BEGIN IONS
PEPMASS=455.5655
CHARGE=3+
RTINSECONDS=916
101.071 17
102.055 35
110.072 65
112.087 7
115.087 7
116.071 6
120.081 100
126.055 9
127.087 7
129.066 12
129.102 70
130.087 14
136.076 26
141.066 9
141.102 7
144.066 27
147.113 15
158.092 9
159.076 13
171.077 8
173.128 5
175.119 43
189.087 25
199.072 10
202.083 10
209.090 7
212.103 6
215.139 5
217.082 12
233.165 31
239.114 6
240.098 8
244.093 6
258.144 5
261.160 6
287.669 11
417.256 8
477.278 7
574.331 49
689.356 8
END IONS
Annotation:
* 175.12 = y1
* 477.28 = y4
* 574.33 = y5
* 287.67 = y5²⁺
* 689.36 = y6
* 261.16 = b2
* 158.09 = y1-NH3
* 233.17 = a2
* 101.07 = immonium Q
* 102.06 = immonium E
* 112.09 = immonium R-NH3
* 120.08 = immonium F
Suggested sequence: FLASEQDPSSKR
How sure: 90%
Modified residues: none; Molecular formula: C58H93N17O21; Calculated monoisotopic mass: 1363.6732 Da; Mass error: +1.1 ppm; Bonds covered: 5 of 11; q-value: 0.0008; Residues whose order the peaks leave open: F1-L2, A3-Q6, S9-K11

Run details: Digested with trypsin. Fragment ions were generated by HCD.